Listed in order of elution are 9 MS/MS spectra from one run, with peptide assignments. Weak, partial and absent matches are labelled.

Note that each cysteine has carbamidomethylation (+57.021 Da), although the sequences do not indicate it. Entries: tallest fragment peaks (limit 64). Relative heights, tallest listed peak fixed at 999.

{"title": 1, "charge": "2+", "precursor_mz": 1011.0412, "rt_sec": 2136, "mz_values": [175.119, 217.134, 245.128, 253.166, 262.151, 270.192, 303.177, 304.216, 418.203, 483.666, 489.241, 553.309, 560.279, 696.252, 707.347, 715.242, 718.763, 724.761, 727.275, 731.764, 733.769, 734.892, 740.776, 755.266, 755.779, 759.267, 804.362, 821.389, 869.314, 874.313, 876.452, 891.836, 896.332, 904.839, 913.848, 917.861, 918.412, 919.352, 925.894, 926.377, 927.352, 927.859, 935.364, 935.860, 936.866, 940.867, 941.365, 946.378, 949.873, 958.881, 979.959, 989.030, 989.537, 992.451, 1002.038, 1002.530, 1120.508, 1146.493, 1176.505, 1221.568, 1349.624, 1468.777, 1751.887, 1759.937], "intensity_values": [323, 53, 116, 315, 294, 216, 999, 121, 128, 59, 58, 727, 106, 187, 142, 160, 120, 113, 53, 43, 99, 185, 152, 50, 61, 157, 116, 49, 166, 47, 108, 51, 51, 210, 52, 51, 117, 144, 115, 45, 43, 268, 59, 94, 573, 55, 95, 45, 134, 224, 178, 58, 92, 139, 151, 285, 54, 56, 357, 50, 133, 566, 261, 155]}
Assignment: LRPGEPPTVSGGQQLLESR
Est. probability: 60%
What each peak is:
y1	175.12
y2	262.15
y14	1468.78
y14++	734.89
y17	1751.89
y17++	876.45
b2	270.19
b5	553.31
b17	1759.94
b2-NH3	253.17
precursor-H2O++	1002.04
precursor-NH3++	1002.53

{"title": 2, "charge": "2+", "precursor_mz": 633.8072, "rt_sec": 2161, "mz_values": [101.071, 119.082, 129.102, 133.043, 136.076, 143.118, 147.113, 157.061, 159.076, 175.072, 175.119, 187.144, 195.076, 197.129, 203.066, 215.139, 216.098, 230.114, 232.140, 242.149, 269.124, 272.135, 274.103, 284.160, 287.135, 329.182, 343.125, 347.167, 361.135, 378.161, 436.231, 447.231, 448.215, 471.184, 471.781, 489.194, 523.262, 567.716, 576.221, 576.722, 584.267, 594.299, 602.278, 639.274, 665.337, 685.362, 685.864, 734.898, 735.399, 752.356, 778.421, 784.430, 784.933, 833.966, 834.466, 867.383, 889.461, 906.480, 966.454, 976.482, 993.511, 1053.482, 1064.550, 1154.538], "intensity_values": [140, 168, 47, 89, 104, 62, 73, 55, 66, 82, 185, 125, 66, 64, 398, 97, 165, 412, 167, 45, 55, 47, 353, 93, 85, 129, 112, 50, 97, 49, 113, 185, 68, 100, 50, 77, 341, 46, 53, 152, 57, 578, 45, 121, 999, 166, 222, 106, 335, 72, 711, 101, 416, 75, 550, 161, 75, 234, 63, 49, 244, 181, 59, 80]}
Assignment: SDASQLAASFNR
Est. probability: 99%
Monoisotopic mass: 1265.6000 Da
What each peak is:
y1	175.12
y3	436.23
y4	523.26
y5	594.30
y6	665.34
y7	778.42
y8	906.48
y9	993.51
y10	1064.55
b2	203.07
b3	274.10
b4	361.14
b5	489.19
b6	602.28
y2-NH3	272.14
y8-NH3	889.46
y9-NH3	976.48
b4-H2O	343.13
b5-H2O	471.18
b6-H2O	584.27
a2	175.07
int AS	159.08
int SQ	216.10
int AAS	230.11
int QL	242.15
int ASQ-H2O	269.12
int ASQ	287.14
int SQL	329.18
imm(Q)	101.07

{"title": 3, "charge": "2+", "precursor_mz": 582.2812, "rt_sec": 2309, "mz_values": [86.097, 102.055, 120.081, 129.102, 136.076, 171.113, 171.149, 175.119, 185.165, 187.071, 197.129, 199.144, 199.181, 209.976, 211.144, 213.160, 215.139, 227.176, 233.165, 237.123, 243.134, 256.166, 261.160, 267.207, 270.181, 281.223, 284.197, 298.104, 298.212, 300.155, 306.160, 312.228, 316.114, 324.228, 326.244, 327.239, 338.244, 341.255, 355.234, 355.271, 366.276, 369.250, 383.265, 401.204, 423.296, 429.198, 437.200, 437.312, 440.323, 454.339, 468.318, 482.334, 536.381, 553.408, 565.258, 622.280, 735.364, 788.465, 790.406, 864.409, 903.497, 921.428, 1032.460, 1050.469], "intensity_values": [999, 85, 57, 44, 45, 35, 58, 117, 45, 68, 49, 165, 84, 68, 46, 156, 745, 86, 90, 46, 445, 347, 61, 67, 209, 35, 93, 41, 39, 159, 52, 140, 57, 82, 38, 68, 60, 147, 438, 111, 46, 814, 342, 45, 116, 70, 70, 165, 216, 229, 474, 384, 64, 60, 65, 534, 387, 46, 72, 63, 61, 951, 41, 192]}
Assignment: LEGELGQMMR
Est. probability: 99%
Monoisotopic mass: 1162.5475 Da
What each peak is:
y1	175.12
y2	306.16
y3	437.20
y4	565.26
y5	622.28
y6	735.36
y7	864.41
y8	921.43
y9	1050.47
b2	243.13
b3	300.16
b4	429.20
y9-H2O	1032.46
a2	215.14
a4	401.20
int LG	171.11
int EG	187.07
int EGE-H2O	298.10
int EGE	316.11
imm(L/I)	86.10
imm(E)	102.06

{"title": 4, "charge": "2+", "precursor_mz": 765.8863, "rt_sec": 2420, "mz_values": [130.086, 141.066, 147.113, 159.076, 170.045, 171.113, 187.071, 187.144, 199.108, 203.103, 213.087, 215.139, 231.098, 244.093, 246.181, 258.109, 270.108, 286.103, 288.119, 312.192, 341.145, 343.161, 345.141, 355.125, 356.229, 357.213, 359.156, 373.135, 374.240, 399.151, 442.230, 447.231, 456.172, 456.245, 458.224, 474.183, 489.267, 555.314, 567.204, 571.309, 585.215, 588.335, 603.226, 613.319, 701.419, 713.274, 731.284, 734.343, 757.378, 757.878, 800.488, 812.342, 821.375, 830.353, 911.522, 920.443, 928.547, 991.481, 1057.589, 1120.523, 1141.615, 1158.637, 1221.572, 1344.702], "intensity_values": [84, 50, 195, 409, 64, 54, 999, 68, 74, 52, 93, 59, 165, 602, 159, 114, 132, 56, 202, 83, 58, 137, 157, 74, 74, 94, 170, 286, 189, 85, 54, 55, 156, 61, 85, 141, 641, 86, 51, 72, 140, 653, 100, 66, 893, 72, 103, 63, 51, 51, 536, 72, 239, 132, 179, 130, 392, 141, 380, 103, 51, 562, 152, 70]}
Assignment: DAGETEQVIVDQVK
Est. probability: 99%
Monoisotopic mass: 1529.7573 Da
What each peak is:
y1	147.11
y2	246.18
y3	374.24
y4	489.27
y5	588.34
y6	701.42
y7	800.49
y8	928.55
y9	1057.59
y10	1158.64
y12	1344.70
b2	187.07
b3	244.09
b4	373.14
b5	474.18
b6	603.23
b7	731.28
b8	830.35
y1-NH3	130.09
y3-H2O	356.23
y3-NH3	357.21
y5-NH3	571.31
y8-NH3	911.52
y10-NH3	1141.62
b4-H2O	355.13
b5-H2O	456.17
b6-H2O	585.22
b7-H2O	713.27
b8-H2O	812.34
a2	159.08
a4	345.14
precursor-NH3++	757.38
int ET-CO	203.10
int ET-H2O	213.09
int ET	231.10
int EQ	258.11
int GET-H2O	270.11
int GET	288.12
int TEQ-H2O	341.15
int VDQ	343.16
int TEQ	359.16
int VDQV	442.23
int IVDQ	456.25
int TEQV	458.22
precursor-NH3++ 13C	757.88

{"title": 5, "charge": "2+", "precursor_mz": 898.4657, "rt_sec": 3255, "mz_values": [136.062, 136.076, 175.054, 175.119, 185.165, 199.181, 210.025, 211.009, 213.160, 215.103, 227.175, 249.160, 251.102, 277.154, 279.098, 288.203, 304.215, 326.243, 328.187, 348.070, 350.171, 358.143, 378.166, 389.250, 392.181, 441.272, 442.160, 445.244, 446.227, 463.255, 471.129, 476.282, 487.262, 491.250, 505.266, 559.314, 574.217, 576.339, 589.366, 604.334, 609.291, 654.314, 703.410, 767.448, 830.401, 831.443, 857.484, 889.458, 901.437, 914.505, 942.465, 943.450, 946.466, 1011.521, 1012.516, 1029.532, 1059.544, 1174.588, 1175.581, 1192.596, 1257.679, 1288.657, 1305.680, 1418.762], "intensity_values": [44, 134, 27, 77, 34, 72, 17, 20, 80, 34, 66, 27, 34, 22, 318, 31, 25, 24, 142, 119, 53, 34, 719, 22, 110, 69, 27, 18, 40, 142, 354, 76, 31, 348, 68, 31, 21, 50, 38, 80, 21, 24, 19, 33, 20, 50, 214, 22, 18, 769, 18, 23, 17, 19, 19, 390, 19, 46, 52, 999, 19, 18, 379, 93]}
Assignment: YDVLIYDGPGNLSTLR
Est. probability: 99%
Monoisotopic mass: 1794.9152 Da
What each peak is:
y1	175.12
y2	288.20
y3	389.25
y4	476.28
y5	589.37
y6	703.41
y8	857.48
y9	914.51
y10	1029.53
y11	1192.60
y12	1305.68
y13	1418.76
b2	279.10
b3	378.17
b4	491.25
b5	604.33
y10-H2O	1011.52
y11-H2O	1174.59
y12-NH3	1288.66
a2	251.10
a3	350.17
a4	463.26
a5	576.34
precursor-H2O++	889.46
int VL-CO	185.17
int LI-CO	199.18
int VL	213.16
int DV	215.10
int LI	227.18
int IY-CO	249.16
int IY	277.15
int VLI	326.24
int DVL	328.19
int IYD	392.18
int DVLI	441.27
int LIYD	505.27
imm(Y)	136.08
y10-H2O 13C	1012.52
y11-H2O 13C	1175.58

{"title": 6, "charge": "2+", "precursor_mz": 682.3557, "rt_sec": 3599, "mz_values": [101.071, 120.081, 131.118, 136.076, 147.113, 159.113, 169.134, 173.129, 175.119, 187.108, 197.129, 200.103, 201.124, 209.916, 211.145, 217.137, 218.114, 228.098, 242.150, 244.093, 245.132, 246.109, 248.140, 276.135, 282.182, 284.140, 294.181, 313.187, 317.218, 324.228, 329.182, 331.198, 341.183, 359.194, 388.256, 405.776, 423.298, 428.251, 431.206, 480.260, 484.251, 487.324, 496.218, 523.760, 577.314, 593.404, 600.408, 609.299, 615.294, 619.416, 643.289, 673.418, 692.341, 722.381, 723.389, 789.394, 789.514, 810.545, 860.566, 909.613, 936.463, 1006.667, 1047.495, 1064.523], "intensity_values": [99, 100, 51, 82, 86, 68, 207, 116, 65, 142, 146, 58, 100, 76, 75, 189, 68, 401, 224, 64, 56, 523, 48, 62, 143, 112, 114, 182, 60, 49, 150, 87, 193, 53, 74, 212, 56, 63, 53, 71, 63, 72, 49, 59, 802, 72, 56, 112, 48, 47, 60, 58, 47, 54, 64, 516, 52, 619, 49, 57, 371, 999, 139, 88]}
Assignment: VSIQFPDPWFK
Est. probability: 99%
Monoisotopic mass: 1362.6972 Da
What each peak is:
y1	147.11
y2	294.18
y3	480.26
y4	577.31
y5	692.34
y6	789.39
y7	936.46
y8	1064.52
b2	187.11
b4	428.25
y8-NH3	1047.50
y8-H2O++	523.76
b3-H2O	282.18
a2	159.11
int SIQ	329.18
int PWF	431.21
int PDPW	496.22
int PDPWF	643.29
imm(Q)	101.07
imm(F)	120.08
Likely interfering peptide: SGTLPVPLIVGLAK, 2+, precursor 682.93. Ions: b3 246.11, b4 359.19, y4 388.26, y5 487.32, y6 600.41, y8 810.55, y9 909.61, y10 1006.67

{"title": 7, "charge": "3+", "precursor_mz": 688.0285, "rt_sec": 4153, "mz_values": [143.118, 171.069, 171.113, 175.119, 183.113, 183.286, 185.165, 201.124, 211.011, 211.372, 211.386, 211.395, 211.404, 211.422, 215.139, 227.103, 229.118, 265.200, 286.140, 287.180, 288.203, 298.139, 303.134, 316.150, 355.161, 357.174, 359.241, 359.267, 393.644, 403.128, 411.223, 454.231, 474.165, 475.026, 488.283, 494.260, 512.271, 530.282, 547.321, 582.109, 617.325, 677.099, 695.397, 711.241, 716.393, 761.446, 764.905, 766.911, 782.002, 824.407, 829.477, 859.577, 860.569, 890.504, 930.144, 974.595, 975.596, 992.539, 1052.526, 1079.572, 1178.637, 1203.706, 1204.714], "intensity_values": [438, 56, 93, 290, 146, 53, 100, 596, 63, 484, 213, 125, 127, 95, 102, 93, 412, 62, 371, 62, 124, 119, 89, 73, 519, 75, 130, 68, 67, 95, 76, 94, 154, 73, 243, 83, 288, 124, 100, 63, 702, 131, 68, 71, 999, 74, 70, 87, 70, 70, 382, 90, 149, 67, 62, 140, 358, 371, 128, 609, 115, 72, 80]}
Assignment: EVSLTPEQVSYLVEEAIR
Est. probability: 99%
Monoisotopic mass: 2061.0630 Da
What each peak is:
y1	175.12
y2	288.20
y3	359.24
y4	488.28
y5	617.33
y6	716.39
y7	829.48
y8	992.54
y9	1079.57
y10	1178.64
b2	229.12
b3	316.15
b5	530.28
b3-H2O	298.14
b4-H2O	411.22
b5-H2O	512.27
b10-H2O	1052.53
a2	201.12
int LT	215.14
int PE	227.10
int PEQ	355.16
int EQV	357.17
int PEQV	454.23

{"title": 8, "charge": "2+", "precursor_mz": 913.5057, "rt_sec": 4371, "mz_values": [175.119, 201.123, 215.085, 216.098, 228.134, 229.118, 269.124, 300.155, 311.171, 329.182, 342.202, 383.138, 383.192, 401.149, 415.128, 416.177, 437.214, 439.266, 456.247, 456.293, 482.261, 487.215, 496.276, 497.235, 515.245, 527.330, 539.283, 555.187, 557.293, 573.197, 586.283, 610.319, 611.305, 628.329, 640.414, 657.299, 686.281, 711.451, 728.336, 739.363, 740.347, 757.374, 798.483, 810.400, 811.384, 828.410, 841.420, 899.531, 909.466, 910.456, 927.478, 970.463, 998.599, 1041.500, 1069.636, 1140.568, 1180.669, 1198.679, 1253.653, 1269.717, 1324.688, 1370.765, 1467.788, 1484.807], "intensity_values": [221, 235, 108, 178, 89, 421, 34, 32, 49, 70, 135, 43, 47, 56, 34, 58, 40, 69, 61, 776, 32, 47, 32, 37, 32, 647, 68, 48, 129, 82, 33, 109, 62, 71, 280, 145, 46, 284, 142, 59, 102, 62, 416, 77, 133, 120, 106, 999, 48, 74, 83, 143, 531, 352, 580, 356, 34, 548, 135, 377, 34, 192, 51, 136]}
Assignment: DLLNTAEAVTSAIAPALR
Est. probability: 99%
Monoisotopic mass: 1824.9945 Da
What each peak is:
y1	175.12
y4	456.29
y5	527.33
y6	640.41
y7	711.45
y8	798.48
y9	899.53
y10	998.60
y11	1069.64
y12	1198.68
y13	1269.72
y14	1370.77
y15	1484.81
b2	229.12
b3	342.20
b4	456.25
b5	557.29
b6	628.33
b7	757.37
b8	828.41
b9	927.48
y4-NH3	439.27
y12-H2O	1180.67
b5-H2O	539.28
b6-H2O	610.32
b6-NH3	611.31
b7-H2O	739.36
b7-NH3	740.35
b8-H2O	810.40
b8-NH3	811.38
b9-H2O	909.47
b9-NH3	910.46
a2	201.12
int NT	216.10
int LN	228.13
int EAV	300.16
int LNT-H2O	311.17
int LNT	329.18
int NTAE	416.18

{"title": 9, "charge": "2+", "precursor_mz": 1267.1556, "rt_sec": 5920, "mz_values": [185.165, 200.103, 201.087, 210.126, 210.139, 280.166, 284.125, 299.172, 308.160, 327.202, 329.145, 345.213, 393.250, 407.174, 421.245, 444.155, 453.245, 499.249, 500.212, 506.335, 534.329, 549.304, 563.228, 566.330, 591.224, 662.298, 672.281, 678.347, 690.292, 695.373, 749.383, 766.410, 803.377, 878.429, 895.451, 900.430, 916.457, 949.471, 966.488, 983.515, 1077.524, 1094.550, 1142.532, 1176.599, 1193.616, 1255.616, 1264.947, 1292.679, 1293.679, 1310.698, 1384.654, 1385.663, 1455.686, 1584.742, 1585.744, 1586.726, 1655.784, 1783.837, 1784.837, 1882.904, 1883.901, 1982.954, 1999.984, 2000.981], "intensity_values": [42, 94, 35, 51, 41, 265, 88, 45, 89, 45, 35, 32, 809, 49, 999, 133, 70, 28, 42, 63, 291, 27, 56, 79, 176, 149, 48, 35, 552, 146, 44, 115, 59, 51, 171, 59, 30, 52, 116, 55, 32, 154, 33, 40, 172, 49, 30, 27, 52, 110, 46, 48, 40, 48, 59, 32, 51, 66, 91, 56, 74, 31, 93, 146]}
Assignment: [-17.0265]-QPVLLPGECFVPLNQLEAEAQVV
Est. probability: 60%
What each peak is:
y3	345.21
y12	1310.70
y18	1999.98
b3	308.16
b4	421.25
b5	534.33
y3-H2O	327.20
y12-H2O	1292.68
y12-NH3	1293.68
y18-NH3	1982.95
a3	280.17
a4	393.25
a5	506.34
int PGE	284.13
int AQV	299.17
int EAQ	329.15
int CFV	407.17
int PGEC	444.16
int PLNQ	453.25
int PLNQL	566.33
int PGECF	591.22
int PGECFV	690.29
int PLNQLE	695.37
y18 13C	2000.98

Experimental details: The sample was obtained from Synechocystis sp. PCC 6803 substr. GT-I. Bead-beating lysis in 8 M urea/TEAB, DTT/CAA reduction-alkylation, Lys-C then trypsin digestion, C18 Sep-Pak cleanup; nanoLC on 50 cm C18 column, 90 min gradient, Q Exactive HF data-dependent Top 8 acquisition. Sample conditions: strain: PCC 6803 substrain GT-I; material: cells; medium: BG-11; setting: turbidostat photobioreactor, artificial day-night light regime, 7% CO2. Proteins were proteolysed with trypsin. The mass spectrometer used was Q Exactive HF, with HCD as the fragmentation method.